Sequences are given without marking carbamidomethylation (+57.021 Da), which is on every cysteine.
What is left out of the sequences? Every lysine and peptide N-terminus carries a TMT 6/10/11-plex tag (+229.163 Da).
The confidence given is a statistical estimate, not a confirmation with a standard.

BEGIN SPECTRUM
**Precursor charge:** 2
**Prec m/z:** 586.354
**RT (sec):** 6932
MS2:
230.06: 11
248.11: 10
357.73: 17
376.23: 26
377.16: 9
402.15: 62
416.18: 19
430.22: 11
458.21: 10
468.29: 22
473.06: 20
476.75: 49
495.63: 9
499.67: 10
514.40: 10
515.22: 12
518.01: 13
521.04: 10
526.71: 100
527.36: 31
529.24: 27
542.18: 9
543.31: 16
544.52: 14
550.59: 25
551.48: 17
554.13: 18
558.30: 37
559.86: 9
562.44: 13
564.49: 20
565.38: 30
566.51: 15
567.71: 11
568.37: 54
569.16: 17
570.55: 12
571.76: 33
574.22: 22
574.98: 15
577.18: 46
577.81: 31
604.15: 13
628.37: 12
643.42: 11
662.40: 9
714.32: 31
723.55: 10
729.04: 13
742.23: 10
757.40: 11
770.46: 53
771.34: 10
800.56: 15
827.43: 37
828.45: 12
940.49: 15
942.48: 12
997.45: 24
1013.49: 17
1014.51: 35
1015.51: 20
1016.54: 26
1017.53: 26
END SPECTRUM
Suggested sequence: GDQLALLGR
Match probability: 95%
Modifications: only the fixed ones; Molecular formula: C48[13C]4H91N14[15N]O15; Calculated mass: 1170.6924 Da; Bond coverage: 6 of 8; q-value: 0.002; Protein match: Cathepsin Z (Ctsz, Q9WUU7)
Fragment assignments: 458.21 = y4, 529.24 = y5, 770.46 = y7, 402.15 = b2, 643.42 = b4, 714.32 = b5, 827.43 = b6, 940.49 = b7, 997.45 = b8, 577.18 = parent-H2O^2, 771.34 = y7 iso1, 828.45 = b6 iso1

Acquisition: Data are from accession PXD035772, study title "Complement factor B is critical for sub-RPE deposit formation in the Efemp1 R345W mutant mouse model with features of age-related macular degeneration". The sample is from Mus musculus. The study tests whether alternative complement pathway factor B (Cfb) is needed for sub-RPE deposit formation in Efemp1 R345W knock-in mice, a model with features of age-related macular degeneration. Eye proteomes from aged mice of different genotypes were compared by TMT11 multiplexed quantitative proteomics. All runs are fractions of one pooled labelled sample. Enzyme: trypsin. Instrument and fragmentation method: Orbitrap Fusion Lumos, CID. MS2 resolution: low (0.5 m/z tolerance).